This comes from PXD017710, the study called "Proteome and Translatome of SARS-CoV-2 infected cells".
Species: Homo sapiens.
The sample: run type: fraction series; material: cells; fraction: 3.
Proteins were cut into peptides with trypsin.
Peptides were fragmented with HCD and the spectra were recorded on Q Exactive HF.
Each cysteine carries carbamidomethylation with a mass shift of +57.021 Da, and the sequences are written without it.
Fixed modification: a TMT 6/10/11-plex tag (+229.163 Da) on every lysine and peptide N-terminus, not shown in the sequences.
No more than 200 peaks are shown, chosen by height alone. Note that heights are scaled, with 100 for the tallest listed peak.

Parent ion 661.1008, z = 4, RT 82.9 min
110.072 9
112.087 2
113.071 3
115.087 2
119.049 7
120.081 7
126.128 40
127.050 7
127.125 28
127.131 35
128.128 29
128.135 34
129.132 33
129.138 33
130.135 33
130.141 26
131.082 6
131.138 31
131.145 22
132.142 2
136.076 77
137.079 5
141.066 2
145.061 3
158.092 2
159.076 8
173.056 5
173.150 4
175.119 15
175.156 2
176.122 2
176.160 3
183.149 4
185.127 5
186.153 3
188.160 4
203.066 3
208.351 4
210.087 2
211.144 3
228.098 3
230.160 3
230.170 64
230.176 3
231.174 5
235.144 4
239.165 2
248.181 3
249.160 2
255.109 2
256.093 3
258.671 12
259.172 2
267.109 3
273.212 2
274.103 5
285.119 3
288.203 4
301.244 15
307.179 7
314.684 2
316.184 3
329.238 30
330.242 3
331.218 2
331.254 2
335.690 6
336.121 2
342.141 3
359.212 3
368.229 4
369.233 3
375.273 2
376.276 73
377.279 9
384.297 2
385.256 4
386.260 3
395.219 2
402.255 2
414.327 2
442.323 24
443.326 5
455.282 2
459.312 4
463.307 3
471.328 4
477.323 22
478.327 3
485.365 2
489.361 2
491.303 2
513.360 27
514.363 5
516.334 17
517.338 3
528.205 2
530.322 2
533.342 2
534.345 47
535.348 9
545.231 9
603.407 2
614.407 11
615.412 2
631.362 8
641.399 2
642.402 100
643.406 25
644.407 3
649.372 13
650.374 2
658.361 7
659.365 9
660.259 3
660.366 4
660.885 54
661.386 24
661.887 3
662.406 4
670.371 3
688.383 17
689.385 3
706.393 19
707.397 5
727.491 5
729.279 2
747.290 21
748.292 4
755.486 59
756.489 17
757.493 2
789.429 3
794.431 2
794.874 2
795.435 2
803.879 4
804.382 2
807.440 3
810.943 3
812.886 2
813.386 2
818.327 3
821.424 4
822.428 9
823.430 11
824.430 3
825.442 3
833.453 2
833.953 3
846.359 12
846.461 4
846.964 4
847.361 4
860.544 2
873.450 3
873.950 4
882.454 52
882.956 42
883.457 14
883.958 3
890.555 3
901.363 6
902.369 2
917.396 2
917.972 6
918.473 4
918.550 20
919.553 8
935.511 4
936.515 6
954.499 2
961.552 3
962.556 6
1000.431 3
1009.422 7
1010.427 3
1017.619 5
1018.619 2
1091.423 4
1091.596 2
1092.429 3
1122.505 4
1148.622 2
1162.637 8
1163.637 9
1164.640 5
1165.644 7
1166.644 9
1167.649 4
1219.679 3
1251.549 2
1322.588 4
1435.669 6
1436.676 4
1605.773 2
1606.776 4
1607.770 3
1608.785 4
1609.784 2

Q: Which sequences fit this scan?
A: VLAELYVSDREGSDATGDGTK [99%]

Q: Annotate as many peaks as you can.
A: y1 +K = 376.276 | y2 +T = 477.323 | y2++ = 239.165 | y3 +G = 534.345 | y4 +D = 649.372 | y5 +G = 706.393 | y6 +T = 807.440 | y14++ = 812.886 | b1 +V = 329.238 | b2 +L = 442.323 | b3 +A = 513.360 | b4 +E = 642.402 | b5 +L = 755.486 | b6 +Y = 918.550 | b7 +V = 1017.619 | b9 +SD = 1219.679 | b14++ = 882.454 | b15++ +A = 917.972 | y2-H2O = 459.312 | y2-H2O++ = 230.160 | y3-H2O = 516.334 | y3-H2O++ = 258.671 | y4-H2O = 631.362 | y4-H2O++ = 316.184 | y6-H2O = 789.429 | y6-H2O++ = 395.219 | y14-H2O++ = 803.879 | b14-H2O++ = 873.450 | a1 = 301.244 | a2 = 414.327 | a3 = 485.365 | a4 = 614.407 | a5 = 727.491 | a6 = 890.555 | int(GS-H2O) = 127.050 | int(TG-CO) = 131.082 | int(TG-H2O) = 141.066 | int(GS) = 145.061 | int(TG) = 159.076 | int(GD) = 173.056 | int(LA) = 185.127 | int(SD) = 203.066 | int(EGS-H2O) = 256.093 | int(EGS) = 274.103 | imm(R-NH3) = 112.087 | imm(Y) = 136.076 | cleaved tag = 230.170 | reporter ion = 126.128 | reporter ion = 127.125 | reporter ion = 127.131 | reporter ion = 128.128 | reporter ion = 128.135 | reporter ion = 129.132 | reporter ion = 129.138 | reporter ion = 130.135 | reporter ion = 130.141 | reporter ion = 131.138 | reporter ion = 131.145 | reporter ion iso1 = 132.142 | imm(Y) iso1 = 137.079 | cleaved tag iso1 = 231.174 | y3-H2O++ iso1 = 259.172 | b1 iso1 = 330.242 | y1 iso1 = 377.279 | b2 iso1 = 443.326 | y2 iso1 = 478.327 | b3 iso1 = 514.363 | y3-H2O iso1 = 517.338 | y3 iso1 = 535.348 | a4 iso1 = 615.412 | b4 iso1 = 643.406 | b4 iso2 = 644.407 | y4 iso1 = 650.374 | y5 iso1 = 707.397 | b5 iso1 = 756.489 | b5 iso2 = 757.493 | y14-H2O++ iso1 = 804.382 | y14++ iso1 = 813.386 | b14-H2O++ iso1 = 873.950 | b14++ iso1 = 882.956 | b14++ iso2 = 883.457 | b14++ iso3 = 883.958 | b15++ iso1 = 918.473 | b6 iso1 = 919.553 | b7 iso1 = 1018.619

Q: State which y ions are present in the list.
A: y1, y2, y3, y4, y5, y6 and y14.

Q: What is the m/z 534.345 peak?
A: The peak at m/z 534.345 is assigned to y3, which represents the last 3 residues (GTK), charge 1+.

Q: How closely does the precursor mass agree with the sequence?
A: Theory gives m/z 661.0985; the error is then +3.5 ppm.

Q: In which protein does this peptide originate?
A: Asparagine--tRNA ligase, cytoplasmic (NARS1, O43776), residues 2 to 22.